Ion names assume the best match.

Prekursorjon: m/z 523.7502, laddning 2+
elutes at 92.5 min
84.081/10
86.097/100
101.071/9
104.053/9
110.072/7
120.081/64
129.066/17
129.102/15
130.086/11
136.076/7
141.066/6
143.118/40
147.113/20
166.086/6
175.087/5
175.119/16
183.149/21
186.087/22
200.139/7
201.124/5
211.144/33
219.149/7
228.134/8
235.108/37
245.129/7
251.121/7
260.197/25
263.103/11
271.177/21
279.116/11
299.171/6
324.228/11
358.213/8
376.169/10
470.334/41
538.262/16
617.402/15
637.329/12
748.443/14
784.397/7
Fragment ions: y1 +R = 175.119; y4 +FTD = 538.262; y5 +V = 637.329; y6 +F = 784.397; b2 +DF = 263.103; a2 = 235.108; Imm-F = 120.081
Interpretation: DFFVFTDR
How sure: 0.75
Neutral mass: 1045.486 Da

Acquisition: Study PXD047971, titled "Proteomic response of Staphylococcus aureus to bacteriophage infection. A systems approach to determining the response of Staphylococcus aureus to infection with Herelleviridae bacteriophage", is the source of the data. Sample origin: Staphylococcus aureus. Sample details: strain: SA191REV (sequence type 239); material: cells; medium: LB. Protein digestion was performed with trypsin. Acquisition instrument: Q Exactive HF.